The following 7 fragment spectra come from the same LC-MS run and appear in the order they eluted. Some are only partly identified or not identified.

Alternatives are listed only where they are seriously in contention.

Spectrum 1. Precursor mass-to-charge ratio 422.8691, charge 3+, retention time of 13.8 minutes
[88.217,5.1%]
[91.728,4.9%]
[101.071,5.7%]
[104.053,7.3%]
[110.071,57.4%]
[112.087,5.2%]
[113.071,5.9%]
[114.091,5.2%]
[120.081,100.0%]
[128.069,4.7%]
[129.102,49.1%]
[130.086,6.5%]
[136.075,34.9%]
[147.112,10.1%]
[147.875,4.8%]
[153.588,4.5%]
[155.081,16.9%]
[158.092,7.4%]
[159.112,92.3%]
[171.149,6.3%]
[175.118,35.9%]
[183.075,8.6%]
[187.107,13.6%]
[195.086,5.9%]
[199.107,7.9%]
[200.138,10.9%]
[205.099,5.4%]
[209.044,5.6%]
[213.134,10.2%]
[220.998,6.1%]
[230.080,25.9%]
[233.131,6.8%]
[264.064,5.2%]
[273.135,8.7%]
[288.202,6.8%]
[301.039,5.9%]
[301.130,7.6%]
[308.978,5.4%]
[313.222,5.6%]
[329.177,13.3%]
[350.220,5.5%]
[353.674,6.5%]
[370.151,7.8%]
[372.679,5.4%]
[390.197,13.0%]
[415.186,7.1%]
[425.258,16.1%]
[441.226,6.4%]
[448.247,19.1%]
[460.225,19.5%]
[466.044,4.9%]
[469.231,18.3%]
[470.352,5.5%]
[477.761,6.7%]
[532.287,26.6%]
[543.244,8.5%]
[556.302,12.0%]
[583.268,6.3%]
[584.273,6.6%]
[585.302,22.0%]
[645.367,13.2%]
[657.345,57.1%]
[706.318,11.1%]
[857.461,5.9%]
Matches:
#1 [Gln->pyro-Glu]-QAFGTGHHATTR (0.99)
Chemical formula: C54H79N19O17; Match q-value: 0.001
Assignments: imm(Q) (101.071), imm(H) (110.071), imm(R-NH3) (112.087), imm(F) (120.081), a2 (155.081), y1-NH3 (158.092), y1 (175.118), b2 (183.075), y7(2+) (390.197), y4 (448.247), y9-H2O(2+) (460.225), y9(2+) (469.231), y5 (585.302)

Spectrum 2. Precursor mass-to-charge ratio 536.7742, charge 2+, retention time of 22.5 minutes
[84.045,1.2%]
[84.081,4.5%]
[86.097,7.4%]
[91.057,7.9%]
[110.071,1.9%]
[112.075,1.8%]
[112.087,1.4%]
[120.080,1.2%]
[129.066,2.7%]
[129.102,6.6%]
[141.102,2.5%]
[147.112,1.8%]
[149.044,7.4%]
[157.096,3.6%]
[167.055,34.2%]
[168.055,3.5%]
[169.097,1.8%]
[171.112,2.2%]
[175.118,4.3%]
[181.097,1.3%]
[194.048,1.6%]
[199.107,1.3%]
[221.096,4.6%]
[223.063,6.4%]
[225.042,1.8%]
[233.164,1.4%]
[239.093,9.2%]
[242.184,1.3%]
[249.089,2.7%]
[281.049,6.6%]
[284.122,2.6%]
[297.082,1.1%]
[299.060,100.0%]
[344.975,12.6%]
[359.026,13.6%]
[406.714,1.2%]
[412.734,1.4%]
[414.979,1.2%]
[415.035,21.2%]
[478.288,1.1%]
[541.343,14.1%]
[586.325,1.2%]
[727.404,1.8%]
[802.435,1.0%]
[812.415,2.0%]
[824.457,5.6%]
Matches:
#1 M[Oxidation]TPADPAVVR (0.90)
Chemical formula: C45H77N13O15S; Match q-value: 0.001
Assignments: imm(R-NH3) (112.087), y1 (175.118), a2 (221.096), b2 (249.089), y8(2+) (412.734), y5 (541.343), y7 (727.404), y8 (824.457)

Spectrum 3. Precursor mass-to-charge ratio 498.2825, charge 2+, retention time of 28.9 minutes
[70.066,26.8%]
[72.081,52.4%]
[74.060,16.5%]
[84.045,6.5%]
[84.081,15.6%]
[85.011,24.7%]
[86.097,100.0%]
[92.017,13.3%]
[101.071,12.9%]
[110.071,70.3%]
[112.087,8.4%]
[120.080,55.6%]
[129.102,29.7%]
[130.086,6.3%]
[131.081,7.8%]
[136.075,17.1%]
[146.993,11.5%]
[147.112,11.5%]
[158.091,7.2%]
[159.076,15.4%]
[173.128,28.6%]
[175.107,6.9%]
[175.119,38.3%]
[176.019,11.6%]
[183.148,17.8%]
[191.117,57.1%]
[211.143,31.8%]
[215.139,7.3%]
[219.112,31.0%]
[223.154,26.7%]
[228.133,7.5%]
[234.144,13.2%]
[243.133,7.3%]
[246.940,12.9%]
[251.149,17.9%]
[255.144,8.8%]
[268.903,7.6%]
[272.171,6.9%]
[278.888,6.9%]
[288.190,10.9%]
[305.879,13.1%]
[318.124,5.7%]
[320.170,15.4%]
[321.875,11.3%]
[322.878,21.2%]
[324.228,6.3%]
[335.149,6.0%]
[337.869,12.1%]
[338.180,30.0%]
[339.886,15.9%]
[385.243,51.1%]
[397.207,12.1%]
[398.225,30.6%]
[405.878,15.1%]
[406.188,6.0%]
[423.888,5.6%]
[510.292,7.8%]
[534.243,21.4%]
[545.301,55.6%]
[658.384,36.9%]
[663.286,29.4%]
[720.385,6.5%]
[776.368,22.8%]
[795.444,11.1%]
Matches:
#1 TGVQVIYSK selected as M+1 (0.80)
#2 something unlisted (0.20)
Assignments: imm(V) (72.081), a1 (74.060), imm(Q-NH3) (84.045), imm(K-NH3) (84.081), imm(L/I) (86.097), imm(Q) (101.071), y1-H2O (129.102), y1-NH3 (130.086), a2 (131.081), imm(Y) (136.075), y1 (147.112), b2 (159.076), y2 (234.144), y3 (397.207), y4 (510.292), y6-NH3 (720.385)

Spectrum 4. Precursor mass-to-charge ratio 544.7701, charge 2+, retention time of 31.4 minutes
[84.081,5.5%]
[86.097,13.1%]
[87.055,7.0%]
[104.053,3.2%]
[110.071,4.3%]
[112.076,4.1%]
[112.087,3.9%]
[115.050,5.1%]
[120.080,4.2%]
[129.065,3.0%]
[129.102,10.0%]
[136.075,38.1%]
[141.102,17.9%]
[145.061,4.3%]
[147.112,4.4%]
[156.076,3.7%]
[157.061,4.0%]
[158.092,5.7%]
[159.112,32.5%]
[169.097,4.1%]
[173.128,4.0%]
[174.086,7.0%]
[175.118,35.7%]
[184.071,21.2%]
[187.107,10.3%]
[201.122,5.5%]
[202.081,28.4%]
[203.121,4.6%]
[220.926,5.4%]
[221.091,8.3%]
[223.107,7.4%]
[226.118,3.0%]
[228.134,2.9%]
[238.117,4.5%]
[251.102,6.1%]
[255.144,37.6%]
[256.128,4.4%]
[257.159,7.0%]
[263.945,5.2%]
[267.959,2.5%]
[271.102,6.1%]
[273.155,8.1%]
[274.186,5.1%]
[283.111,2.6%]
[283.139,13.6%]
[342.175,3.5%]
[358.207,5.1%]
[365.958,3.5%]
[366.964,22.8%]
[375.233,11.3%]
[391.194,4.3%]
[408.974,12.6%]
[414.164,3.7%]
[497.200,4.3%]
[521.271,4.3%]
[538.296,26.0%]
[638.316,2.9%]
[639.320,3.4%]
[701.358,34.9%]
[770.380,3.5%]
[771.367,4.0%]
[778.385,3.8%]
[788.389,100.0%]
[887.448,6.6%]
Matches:
#1 GGSVSYYTVR (0.99)
Chemical formula: C48H73N13O16; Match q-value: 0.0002
Assignments: a2 (87.055), imm(R-NH3) (112.087), b2 (115.050), imm(Y) (136.075), int(GS) (145.061), y1-NH3 (158.092), int(SV-CO) (159.112), int(SV-H2O) (169.097), int(TV-CO) (173.128), a3 (174.086), y1 (175.118), b3-H2O (184.071), int(SV) (187.107), int(TV) (201.122), b3 (202.081), int(SY-CO) (223.107), int(SY) (251.102), y2-NH3 (257.159), y2 (274.186), b4-H2O (283.139), y5-H2O(2+) (342.175), y3-NH3 (358.207), y3 (375.233), int(SYY) (414.164), y4-NH3 (521.271), y4 (538.296), y5 (701.358), y6-H2O (770.380), y6-NH3 (771.367), y6 (788.389)

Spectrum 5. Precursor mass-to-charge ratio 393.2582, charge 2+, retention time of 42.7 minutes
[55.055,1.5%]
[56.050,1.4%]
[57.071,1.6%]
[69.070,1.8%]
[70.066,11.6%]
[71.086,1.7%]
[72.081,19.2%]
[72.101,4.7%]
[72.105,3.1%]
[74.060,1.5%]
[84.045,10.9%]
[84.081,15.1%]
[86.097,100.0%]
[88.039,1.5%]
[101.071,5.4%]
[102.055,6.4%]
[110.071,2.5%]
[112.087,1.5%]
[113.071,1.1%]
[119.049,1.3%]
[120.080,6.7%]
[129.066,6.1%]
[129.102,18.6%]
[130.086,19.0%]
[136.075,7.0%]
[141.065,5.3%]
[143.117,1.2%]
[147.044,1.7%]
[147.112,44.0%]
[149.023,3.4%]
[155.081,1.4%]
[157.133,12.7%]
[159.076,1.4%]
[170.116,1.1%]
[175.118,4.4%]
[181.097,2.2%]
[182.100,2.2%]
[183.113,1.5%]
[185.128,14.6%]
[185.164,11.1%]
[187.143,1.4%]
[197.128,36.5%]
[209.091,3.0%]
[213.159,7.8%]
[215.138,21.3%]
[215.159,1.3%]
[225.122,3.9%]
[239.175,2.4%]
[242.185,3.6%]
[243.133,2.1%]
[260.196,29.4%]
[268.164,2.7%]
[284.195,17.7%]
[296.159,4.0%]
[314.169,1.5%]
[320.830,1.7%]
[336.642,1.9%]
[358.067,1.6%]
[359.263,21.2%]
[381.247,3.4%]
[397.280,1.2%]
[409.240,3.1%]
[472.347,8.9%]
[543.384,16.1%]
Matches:
#1 ELALVIK (0.98)
Chemical formula: C37H68N8O10; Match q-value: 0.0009
Assignments: imm(V) (72.081), imm(E-H2O) (84.045), imm(K-NH3) (84.081), imm(L/I) (86.097), a1 (102.055), y1-H2O (129.102), y1-NH3 (130.086), y1 (147.112), int(LA-CO) (157.133), int(LA) (185.128), int(LV-CO) (185.164), int(LV) (213.159), a2 (215.138), b2-H2O (225.122), y2-H2O (242.185), b2 (243.133), y2 (260.196), int(ALV) (284.195), b3-H2O (296.159), b3 (314.169), y3 (359.263), int(LALV) (397.280), b4-H2O (409.240), y4 (472.347), y5 (543.384)

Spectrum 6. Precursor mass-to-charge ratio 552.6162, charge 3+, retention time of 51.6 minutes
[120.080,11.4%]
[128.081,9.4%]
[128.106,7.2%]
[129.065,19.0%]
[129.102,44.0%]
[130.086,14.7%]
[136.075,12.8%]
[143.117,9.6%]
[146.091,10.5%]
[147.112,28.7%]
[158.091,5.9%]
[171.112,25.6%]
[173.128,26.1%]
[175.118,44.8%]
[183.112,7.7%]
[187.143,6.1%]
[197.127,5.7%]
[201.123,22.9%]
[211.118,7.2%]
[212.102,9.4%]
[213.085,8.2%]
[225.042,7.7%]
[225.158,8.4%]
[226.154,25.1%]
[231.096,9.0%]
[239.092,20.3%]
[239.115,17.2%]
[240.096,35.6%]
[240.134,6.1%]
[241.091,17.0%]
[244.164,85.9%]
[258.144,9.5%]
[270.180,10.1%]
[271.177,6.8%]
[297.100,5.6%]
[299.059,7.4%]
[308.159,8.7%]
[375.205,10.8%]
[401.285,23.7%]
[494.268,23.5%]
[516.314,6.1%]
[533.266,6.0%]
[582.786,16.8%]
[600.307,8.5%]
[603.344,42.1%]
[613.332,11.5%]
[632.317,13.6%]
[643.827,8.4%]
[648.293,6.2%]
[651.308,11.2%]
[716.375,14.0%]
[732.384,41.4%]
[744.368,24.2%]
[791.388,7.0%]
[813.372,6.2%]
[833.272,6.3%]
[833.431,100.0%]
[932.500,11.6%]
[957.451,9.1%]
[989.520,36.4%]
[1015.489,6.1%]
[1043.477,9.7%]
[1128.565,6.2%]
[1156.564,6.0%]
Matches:
#1 QQLSPDLRDEVMPK (0.90)
Chemical formula: C70H118N20O24S; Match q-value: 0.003
Assignments: y1-H2O (129.102), y1-NH3 (130.086), y1 (147.112), y2-H2O (226.154), b2-H2O (239.115), b2-NH3 (240.096), y2 (244.164), y3 (375.205), y8(2+) (494.268), b10-H2O(2+) (582.786), y10(2+) (600.307), b11-H2O(2+) (632.317), y11(2+) (643.827), b6-H2O (651.308)

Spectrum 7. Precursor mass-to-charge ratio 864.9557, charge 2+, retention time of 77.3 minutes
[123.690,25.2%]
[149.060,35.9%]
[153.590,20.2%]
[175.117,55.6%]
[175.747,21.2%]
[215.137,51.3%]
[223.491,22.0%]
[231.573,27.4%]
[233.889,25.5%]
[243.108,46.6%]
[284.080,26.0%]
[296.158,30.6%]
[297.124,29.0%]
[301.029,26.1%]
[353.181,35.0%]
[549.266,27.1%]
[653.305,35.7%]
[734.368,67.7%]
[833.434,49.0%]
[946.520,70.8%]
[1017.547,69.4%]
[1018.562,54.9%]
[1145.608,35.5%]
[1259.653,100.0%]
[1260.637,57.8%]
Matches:
#1 ELAGVNQALVSEITER (0.90)
Chemical formula: C73H125N21O27; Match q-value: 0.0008
Assignments: y1 (175.117), a2 (215.137), int(NQ) (243.108), b3-H2O (296.158), b4-H2O (353.181), y6 (734.368), y7 (833.434), y8 (946.520), y9 (1017.547), y10 (1145.608), y11 (1259.653)

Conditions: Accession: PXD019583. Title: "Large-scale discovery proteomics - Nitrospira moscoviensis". The biological material was derived from Nitrospira moscoviensis. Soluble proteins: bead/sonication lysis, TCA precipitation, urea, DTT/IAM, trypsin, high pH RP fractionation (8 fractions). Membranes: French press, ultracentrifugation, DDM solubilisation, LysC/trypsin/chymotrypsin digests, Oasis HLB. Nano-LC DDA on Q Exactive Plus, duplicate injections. Experimental condition: run type: fraction series; strain: M-1; genome: NZ_CP011801.1; material: cells; medium: NOB mineral salts medium with nitrite; setting: membrane bioreactor, steady state; extract: soluble protein fraction, high pH reversed-phase fractionated; fraction: high pH fraction 3. The protein sample was treated with trypsin for digestion.